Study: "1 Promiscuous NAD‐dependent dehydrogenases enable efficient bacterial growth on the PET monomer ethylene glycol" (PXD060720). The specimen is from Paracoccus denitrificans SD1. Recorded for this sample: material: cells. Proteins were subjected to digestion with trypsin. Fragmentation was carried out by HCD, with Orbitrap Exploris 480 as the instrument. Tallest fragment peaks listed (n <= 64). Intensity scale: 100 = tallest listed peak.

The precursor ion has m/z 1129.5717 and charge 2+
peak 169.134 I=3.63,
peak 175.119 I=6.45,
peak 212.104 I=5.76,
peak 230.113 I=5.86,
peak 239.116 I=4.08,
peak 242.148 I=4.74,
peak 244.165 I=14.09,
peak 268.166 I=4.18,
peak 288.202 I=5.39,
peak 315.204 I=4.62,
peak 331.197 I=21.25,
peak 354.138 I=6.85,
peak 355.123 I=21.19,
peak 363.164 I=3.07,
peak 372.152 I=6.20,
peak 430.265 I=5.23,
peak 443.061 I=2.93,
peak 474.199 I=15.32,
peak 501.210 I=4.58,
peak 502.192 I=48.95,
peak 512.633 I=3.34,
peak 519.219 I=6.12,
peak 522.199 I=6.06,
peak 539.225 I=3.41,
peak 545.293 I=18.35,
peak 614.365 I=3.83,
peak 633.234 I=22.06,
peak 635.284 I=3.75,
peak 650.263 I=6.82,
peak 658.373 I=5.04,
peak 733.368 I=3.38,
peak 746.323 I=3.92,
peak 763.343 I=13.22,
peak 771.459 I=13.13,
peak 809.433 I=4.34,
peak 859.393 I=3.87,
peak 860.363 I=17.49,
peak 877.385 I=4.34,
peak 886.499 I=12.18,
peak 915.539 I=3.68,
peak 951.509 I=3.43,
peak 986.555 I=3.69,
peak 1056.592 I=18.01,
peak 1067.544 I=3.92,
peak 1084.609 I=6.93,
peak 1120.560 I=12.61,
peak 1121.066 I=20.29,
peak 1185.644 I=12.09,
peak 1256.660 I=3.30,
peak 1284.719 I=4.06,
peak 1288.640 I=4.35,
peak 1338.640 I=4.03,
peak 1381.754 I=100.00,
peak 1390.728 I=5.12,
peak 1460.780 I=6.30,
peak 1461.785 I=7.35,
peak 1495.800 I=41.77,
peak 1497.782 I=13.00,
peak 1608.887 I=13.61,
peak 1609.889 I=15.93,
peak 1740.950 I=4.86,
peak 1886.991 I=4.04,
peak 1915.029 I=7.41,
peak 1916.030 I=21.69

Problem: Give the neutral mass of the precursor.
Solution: 2257.129 Da, which is the difference m/z − 1.00728 multiplied by 2.

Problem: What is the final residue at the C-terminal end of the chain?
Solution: K = lysine.

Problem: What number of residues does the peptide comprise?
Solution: Residues: 21.

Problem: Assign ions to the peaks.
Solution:
- 244.17: y2
- 331.20: y3
- 430.27: y4
- 545.29: y5
- 658.37: y6
- 771.46: y7
- 1056.59: y10
- 1185.64: y11
- 1381.75: y13
- 1495.80: y14
- 1608.89: y15
- 1886.99: y17
- 372.15: b4
- 519.22: b5
- 650.26: b6
- 763.34: b7
- 877.39: b8
- 239.12: b3-H2O
- 354.14: b4-H2O
- 355.12: b4-NH3
- 501.21: b5-H2O
- 502.19: b5-NH3
- 633.23: b6-NH3
- 746.32: b7-NH3
- 860.36: b8-NH3
- 1120.56: p-H2O^2
- 1121.07: p-NH3^2
- 212.10: NP internal
- 1609.89: y15+i

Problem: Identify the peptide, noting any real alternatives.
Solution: QAGDFMLNPVEAVDLIDVSPK
Estimated probability: 0.99